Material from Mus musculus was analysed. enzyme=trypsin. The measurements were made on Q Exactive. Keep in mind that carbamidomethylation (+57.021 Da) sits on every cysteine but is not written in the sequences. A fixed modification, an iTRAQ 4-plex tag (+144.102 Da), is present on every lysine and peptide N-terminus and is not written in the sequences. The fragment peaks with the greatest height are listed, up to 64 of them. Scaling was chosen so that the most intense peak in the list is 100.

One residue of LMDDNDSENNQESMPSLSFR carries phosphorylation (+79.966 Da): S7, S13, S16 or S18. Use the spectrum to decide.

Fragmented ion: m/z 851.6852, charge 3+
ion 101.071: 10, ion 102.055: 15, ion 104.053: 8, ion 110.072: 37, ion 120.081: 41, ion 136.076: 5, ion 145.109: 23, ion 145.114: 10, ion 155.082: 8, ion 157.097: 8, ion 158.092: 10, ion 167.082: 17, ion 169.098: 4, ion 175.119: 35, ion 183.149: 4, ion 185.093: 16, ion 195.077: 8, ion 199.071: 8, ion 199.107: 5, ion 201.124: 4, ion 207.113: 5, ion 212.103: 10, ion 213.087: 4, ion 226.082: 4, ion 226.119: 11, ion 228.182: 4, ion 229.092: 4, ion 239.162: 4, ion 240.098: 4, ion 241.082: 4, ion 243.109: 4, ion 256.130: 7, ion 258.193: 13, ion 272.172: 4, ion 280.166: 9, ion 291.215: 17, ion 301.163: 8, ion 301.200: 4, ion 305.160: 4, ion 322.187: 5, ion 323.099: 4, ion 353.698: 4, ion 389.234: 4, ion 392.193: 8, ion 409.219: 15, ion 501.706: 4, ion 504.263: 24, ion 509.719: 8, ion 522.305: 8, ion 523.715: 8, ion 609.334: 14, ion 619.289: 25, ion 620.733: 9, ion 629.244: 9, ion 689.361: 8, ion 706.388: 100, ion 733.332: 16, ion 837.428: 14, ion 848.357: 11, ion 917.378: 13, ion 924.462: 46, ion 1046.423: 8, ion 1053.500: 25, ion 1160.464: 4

Checked against y8 at 924.462 and y9 at 1053.500: S7 fits, no fit for S13. The observation of y6 at 706.388, y8 at 924.462 and y9 at 1053.500 is consistent with S7 and inconsistent with S16. The ion evidence from y6 at 706.388, y8 at 924.462 and y9 at 1053.500 matches a modified S7 and not a modification on S18. The site is S7, and the peptide is written LMDDNDS(ph)ENNQESMPSLSFR.

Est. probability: 99%
Ions assigned:
  101.071 Q immonium
  102.055 E immonium
  104.053 M immonium
  120.081 F immonium
  145.109 cleaved tag
  157.097 internal PS-CO
  158.092 y1-NH3
  167.082 internal PS-H2O
  175.119 y1
  185.093 internal PS
  201.124 internal SL
  229.092 internal NN
  243.109 internal NQ
  258.193 b1
  305.160 y2-NH3
  322.187 y2
  353.698 y6(2+)
  389.234 b2
  392.193 y3-NH3
  409.219 y3
  504.263 b3
  522.305 y4
  609.334 y5
  619.289 b4
  689.361 y6-NH3
  706.388 y6
  733.332 b5
  837.428 y7
  848.357 b6
  917.378 b7-H3PO4
  924.462 y8
  1046.423 b8-H3PO4
  1053.500 y9
  1160.464 b9-H3PO4